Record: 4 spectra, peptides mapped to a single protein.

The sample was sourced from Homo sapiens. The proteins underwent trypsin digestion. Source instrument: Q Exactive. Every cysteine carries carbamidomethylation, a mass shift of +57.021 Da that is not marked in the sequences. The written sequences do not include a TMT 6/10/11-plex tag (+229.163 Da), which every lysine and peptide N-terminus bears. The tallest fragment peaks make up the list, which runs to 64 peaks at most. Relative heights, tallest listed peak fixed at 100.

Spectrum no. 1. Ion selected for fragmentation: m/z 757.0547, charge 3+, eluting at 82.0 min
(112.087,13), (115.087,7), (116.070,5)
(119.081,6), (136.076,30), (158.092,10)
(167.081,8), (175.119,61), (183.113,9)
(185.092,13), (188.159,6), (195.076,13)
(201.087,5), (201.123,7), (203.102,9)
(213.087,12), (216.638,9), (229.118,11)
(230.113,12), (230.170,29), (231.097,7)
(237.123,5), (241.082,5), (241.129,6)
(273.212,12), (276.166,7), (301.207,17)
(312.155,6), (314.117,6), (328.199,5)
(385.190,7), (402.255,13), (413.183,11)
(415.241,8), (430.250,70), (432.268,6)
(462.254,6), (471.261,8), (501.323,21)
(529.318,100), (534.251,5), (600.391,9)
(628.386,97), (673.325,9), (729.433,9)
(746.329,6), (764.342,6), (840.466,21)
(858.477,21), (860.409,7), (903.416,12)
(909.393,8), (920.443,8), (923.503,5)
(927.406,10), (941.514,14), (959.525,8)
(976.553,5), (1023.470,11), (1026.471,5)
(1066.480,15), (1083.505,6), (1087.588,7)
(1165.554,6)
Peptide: AEVVETTQVYTEEETRR
P(correct): 98%
Could also be: nothing close
Assignments:
529.318,b3
628.386,b4
430.250,b2
175.119,y1
136.076,Y immonium
230.170,intact tag
840.466,b6-H2O
858.477,b6
501.323,a3
301.207,b1
1066.480,y8-NH3
941.514,b7-H2O
112.087,R-NH3 immonium
185.092,internal-TT-H2O
402.255,a2
903.416,y7-NH3
213.087,internal-ET-H2O
273.212,a1
230.113,internal-TQ
229.118,internal-EV
158.092,y1-NH3
216.638,y3 2+
600.391,a4
203.102,internal-TT
673.325,y5-NH3
415.241,y3-NH3
959.525,b7
920.443,y7
231.097,internal-ET
1087.588,b8
201.123,internal-EV-CO
1083.505,y8
1165.554,y9-NH3
432.268,y3

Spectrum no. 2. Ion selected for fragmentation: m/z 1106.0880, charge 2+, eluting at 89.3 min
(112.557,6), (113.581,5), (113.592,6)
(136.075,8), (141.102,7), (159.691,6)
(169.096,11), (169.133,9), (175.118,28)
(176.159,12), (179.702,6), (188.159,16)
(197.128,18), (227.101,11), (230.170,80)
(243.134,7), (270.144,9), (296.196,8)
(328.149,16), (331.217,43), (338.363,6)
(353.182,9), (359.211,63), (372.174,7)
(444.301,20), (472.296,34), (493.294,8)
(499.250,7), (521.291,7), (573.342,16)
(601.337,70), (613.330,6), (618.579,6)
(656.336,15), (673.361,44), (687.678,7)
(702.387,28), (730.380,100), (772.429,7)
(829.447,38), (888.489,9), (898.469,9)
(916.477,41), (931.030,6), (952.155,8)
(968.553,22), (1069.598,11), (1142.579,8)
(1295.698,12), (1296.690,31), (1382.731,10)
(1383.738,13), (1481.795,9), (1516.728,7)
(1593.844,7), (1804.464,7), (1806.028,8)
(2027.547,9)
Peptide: ELEEVSPETPVVPATTQR
P(correct): 99%
Could also be: nothing close
Assignments:
730.380,b4
230.170,intact tag
601.337,b3
359.211,b1
673.361,y6
331.217,a1
916.477,b6
829.447,b5
472.296,b2
702.387,a4
175.118,y1
968.553,y9
444.301,a2
197.128,internal-PV
573.342,a3
328.149,internal-PET
656.336,y6-NH3
1383.738,y13 isotope
1295.698,y12
169.096,internal-PA
227.101,internal-PE
1069.598,y10
1382.731,y13
888.489,a6
1481.795,y14
169.133,internal-PV-CO
270.144,internal-PAT
898.469,b6-H2O
1142.579,b8
296.196,internal-PVV
499.250,internal-PATTQ
772.429,y7
243.134,internal-LE
372.174,internal-LEE
141.102,internal-PA-CO

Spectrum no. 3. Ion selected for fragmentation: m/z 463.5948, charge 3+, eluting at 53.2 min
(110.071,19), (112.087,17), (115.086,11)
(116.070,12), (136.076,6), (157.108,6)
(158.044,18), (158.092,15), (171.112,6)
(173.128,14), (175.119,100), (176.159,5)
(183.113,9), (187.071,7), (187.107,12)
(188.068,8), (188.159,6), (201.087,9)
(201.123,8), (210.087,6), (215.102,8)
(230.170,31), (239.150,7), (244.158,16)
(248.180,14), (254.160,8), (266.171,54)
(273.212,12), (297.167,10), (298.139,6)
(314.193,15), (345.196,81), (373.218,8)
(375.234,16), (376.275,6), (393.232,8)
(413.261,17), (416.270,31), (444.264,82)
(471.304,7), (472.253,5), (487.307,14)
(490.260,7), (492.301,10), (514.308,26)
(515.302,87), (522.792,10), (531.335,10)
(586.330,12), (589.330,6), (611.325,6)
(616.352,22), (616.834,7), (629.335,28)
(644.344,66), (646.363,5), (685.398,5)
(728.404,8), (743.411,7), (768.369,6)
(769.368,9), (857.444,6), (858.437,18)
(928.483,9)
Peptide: DVAEVDTVRR
P(correct): 99%
Could also be: nothing close
Assignments:
175.119,y1
515.302,b3
444.264,b2
345.196,b1
644.344,b4
266.171,y4 2+
230.170,intact tag
416.270,a2
629.335,y5-NH3
514.308,y4-NH3
616.352,a4
858.437,b6
112.087,R-NH3 immonium
413.261,y3-NH3
314.193,y2-NH3
158.092,y1-NH3
173.128,internal-TV-CO
487.307,a3
187.107,internal-VD-CO
531.335,y4
522.792,y9 2+
201.087,internal-AE
928.483,y8-NH3
183.113,internal-TV-H2O
201.123,internal-TV
215.102,internal-VD
728.404,y6-NH3
373.218,y6 2+
743.411,b5
171.112,internal-VA
157.108,y1-H2O
857.444,y7-NH3
472.253,internal-DTVR
646.363,y5

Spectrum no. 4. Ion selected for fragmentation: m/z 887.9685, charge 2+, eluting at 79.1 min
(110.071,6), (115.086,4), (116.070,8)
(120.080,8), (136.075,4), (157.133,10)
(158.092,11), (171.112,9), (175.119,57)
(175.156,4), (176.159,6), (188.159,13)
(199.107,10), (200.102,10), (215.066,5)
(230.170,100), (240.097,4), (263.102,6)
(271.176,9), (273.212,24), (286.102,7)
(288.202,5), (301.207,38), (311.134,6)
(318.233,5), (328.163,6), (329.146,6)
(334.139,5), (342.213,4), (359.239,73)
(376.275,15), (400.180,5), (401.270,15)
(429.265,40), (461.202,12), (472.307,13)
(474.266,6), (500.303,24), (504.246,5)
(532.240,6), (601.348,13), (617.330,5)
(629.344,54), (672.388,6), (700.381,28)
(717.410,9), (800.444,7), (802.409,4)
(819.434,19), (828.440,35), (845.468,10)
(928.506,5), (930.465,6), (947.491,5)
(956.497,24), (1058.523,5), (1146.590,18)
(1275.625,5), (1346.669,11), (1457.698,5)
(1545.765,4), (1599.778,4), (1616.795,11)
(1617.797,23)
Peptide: AQAEAQQPTFDALR
P(correct): 99%
Could also be: nothing close
Assignments:
230.170,intact tag
359.239,y3
175.119,y1
629.344,b4
429.265,b2
301.207,b1
828.440,b6
700.381,b5
500.303,b3
273.212,a1
956.497,b7
819.434,y7
1146.590,y10
401.270,a2
601.348,a4
472.307,a3
461.202,internal-PTFD
158.092,y1-NH3
1346.669,y12
199.107,internal-PT
200.102,internal-QA
271.176,y2-NH3
171.112,internal-PT-CO
120.080,F immonium
800.444,a6
328.163,internal-AQQ
329.146,internal-QAE
672.388,a5
930.465,y8-NH3
263.102,internal-FD
311.134,internal-QAE-H2O
532.240,internal-PTFDA
474.266,y4
1457.698,y13-NH3
288.202,y2
334.139,internal-FDA
1275.625,y11
947.491,y8
400.180,internal-QAEA
1058.523,y9-NH3
928.506,a7
342.213,y3-NH3
802.409,y7-NH3

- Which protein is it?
  Plectin (PLEC, Q15149).